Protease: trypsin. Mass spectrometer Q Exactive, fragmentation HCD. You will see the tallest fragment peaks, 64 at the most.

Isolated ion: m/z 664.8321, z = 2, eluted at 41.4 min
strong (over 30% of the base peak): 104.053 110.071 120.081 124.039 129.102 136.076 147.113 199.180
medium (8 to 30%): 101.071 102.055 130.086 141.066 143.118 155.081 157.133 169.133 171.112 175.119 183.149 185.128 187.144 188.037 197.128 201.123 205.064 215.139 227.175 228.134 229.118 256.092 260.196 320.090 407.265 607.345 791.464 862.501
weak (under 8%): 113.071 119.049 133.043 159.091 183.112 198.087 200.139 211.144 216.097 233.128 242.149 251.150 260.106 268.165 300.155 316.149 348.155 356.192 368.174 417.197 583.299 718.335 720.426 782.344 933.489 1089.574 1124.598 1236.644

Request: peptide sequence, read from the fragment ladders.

The precursor appears at m/z 664.8321 with charge 2+; its neutral mass is 1327.650 Da.

In the y series, reading runs from the C-terminus and begins at water plus a proton (19.018):
y1 147.113: +128.095 = K
y2 260.196: +113.083 = L/I
y3 407.265: +147.069 = F
y5 607.345: +200.080 = perhaps A + E (order unknown)
y6 720.426: +113.081 = L/I
y7 791.464: +71.038 = A
y8 862.501: +71.037 = A
y10 1124.598: +262.097 = perhaps D + F, or M + M (order unknown)
The gap from the last y ion to the whole peptide (MH+) is 204.06, which corresponds to perhaps G + M(+15.99) (order unknown)

From the N-terminus, the b series, with one proton (1.007) as its origin:
b2 205.064: +204.057 = perhaps G + M(+15.99) (order unknown)
b3 320.090: +115.026 = D

b 320.090 plus y 862.501 differs from the neutral mass plus two protons by 147.07 = F

What the steps support is <204.057>DFAAL<200.080>FLK; they leave the rest open. Leu and Ile weigh the same, so both are written L.

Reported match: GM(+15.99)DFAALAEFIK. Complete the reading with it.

The gap of 204.057 is GM(+15.99), calculated 204.057.
The gap of 200.080 is AE, calculated 200.080.
The whole peptide comes to 1327.648 Da, against 1327.650 measured.

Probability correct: 0.99
Explained peaks:
m/z 120.081: imm F
m/z 147.113: y(1)
m/z 129.102: y(1)-H2O
m/z 104.053: imm M
m/z 102.055: imm E
m/z 320.090: b(3)
m/z 130.086: y(1)-NH3
m/z 205.064: b(2)
m/z 260.196: y(2)
m/z 141.066: b(2)-CH4SO
m/z 791.464: y(7)
m/z 862.501: y(8)
m/z 256.092: b(3)-CH4SO
m/z 407.265: y(3)
m/z 607.345: y(5)
m/z 1124.598: y(10)
m/z 720.426: y(6)
m/z 348.155: int. AEF